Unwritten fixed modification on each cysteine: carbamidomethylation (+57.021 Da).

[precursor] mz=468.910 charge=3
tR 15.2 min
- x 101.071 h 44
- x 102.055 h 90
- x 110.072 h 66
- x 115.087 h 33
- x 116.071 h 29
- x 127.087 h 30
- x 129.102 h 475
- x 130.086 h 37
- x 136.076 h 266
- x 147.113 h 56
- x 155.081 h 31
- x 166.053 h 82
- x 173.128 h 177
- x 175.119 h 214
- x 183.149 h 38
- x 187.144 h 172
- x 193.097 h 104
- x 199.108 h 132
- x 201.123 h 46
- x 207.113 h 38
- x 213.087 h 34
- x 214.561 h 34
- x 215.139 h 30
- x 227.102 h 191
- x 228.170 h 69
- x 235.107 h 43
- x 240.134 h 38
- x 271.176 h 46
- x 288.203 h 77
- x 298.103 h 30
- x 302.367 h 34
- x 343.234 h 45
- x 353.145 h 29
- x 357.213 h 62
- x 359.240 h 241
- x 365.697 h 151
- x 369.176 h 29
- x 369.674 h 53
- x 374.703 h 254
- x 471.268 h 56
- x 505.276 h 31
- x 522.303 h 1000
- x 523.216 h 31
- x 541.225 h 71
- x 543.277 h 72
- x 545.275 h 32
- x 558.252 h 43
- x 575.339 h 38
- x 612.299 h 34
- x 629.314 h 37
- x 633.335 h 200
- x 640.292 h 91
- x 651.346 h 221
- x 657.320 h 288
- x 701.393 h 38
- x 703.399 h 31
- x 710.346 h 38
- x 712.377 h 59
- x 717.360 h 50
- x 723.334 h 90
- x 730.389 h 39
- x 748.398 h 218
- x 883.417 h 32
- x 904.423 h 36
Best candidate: VKEGENPEYALR
Conf.: 98%
Also possible: -
Modifications: none | Theoretical neutral mass: 1403.7045 Da | Explained intensity: 63% | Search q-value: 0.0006 | From protein: Small ribosomal subunit protein bS21 (rpsU, Q5ZT07) | Order not fixed by the main ion series: V1-K2, G4-E5
Marked peaks: 102.055: imm(E); 136.076: imm(Y); 175.119: y1+; 199.108: b4-NH3++; 207.113: YA-CO internal; 227.102: PE internal; 228.170: b2+; 235.107: YA internal; 271.176: y2-NH3+; 288.203: y2+; 357.213: b3+; 359.240: y3+; 365.697: y6-H2O++; 369.176: b7-NH3++; 374.703: y6++; 505.276: y4-NH3+; 522.303: y4+; 543.277: b5+; 633.335: y5-H2O+; 640.292: b6-NH3+; 651.346: y5+; 657.320: b6+; 730.389: y6-H2O+; 748.398: y6+; 883.417: b8+

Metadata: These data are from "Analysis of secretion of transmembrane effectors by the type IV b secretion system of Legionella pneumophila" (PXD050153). organism=Legionella pneumophila. Enzyme used for proteolysis: trypsin. Data were collected with HCD fragmentation on Q Exactive.